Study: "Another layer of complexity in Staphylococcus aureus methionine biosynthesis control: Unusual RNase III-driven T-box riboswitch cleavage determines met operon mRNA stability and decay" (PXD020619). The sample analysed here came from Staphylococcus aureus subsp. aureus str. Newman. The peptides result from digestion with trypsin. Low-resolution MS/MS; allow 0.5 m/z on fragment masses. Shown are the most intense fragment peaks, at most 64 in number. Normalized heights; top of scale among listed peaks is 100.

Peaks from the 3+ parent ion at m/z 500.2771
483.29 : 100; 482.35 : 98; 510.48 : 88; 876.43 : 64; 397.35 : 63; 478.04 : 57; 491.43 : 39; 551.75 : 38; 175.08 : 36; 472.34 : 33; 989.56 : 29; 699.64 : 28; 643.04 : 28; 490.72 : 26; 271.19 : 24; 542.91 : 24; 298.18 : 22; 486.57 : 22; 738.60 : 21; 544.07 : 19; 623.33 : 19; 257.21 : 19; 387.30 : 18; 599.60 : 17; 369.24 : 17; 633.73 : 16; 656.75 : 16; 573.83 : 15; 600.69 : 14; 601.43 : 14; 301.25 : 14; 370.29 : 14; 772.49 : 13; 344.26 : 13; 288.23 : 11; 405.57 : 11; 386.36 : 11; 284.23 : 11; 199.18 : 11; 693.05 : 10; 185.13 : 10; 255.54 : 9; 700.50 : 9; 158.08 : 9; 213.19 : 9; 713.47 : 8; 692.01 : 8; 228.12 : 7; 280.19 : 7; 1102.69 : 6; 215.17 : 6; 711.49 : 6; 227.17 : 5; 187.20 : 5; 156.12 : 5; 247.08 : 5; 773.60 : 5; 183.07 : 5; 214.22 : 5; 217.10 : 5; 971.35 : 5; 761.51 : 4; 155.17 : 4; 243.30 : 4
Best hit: TLESIGC[Carbamidomethyl]DLLVIR[Label:13C(6)15N(4)] (prob. 0.99)
Mods: carbamidomethylation on C7 and a heavy SILAC label on R13
Chemical formula: C58[13C]6H113N13[15N]4O21S
Error: -0.4 ppm
Bond coverage: 11 of 12
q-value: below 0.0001
Protein: Aspartate carbamoyltransferase catalytic subunit (pyrB, A6QGA1)
Species: Staphylococcus aureus
Marked peaks: 185.13 -> y1 | 187.20 -> a2 | 199.18 -> y3 2+ | 215.17 -> b2 | 280.19 -> y2-H2O | 298.18 -> y2 | 301.25 -> b6 2+ | 344.26 -> b3 | 397.35 -> y3 | 478.04 -> y8 2+ | 486.57 -> b9-H2O 2+ | 510.48 -> y4 | 542.91 -> b10-H2O 2+ | 551.75 -> b10 2+ | 601.43 -> b6 or b11 2+ | 623.33 -> y5 | 643.04 -> y11 2+ | 699.64 -> y12 2+ | 738.60 -> y6 | 761.51 -> b7 | 876.43 -> b8 | 989.56 -> b9 | 1102.69 -> b10